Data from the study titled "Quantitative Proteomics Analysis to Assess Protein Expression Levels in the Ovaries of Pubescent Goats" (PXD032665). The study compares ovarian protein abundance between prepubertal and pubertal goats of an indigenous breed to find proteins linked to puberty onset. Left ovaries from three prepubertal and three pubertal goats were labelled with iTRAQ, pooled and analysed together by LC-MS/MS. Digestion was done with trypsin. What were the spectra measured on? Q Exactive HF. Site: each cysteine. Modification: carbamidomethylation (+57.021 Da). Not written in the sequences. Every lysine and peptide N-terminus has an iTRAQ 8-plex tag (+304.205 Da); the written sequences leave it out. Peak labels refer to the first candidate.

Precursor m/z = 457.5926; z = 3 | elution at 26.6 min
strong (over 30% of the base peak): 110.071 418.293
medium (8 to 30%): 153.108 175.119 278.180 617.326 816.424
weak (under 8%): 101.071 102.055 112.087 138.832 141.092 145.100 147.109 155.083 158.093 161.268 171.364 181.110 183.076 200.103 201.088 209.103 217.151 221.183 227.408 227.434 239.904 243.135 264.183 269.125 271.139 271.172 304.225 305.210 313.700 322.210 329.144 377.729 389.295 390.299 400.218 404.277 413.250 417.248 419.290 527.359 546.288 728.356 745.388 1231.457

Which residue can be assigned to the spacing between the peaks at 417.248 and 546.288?
The observed gap, 129.040, agrees with the residue mass of glutamate (E), 129.043.

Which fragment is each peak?
175.119 -> y1 +R, 417.248 -> y3 +LE, 546.288 -> y4 +E, 617.326 -> y5 +A, 745.388 -> y6 +Q, 816.424 -> y7 +A, 418.293 -> b1 +L, 278.180 -> b2²⁺ +H, 313.700 -> b3²⁺ +A, 377.729 -> b4²⁺ +Q, 413.250 -> b5²⁺ +A, 158.093 -> y1-NH3, 400.218 -> y3-NH3, 728.356 -> y6-NH3, 390.299 -> a1, 527.359 -> a2, 181.110 -> HA-CO internal, 183.076 -> AE-H2O internal, 200.103 -> AQ internal, 201.088 -> AE internal, 209.103 -> HA internal, 243.135 -> EL internal, 271.139 -> AQA internal, 329.144 -> QAE internal, 101.071 -> Imm-Q, 102.055 -> Imm-E, 110.071 -> Imm-H, 112.087 -> Imm-R-NH3, 305.210 -> tag ion

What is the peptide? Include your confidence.
LHAQAELER
Estimated confidence: 99%

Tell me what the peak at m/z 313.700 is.
m/z 313.700 corresponds to b3²⁺, i.e. the first 3 residues (LHA), charge 2+.

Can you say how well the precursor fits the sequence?
The computed m/z is 457.5946; the error is therefore -4.4 ppm.

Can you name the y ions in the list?
y1, y3, y4, y5, y6 and y7.

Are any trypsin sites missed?
No site was missed.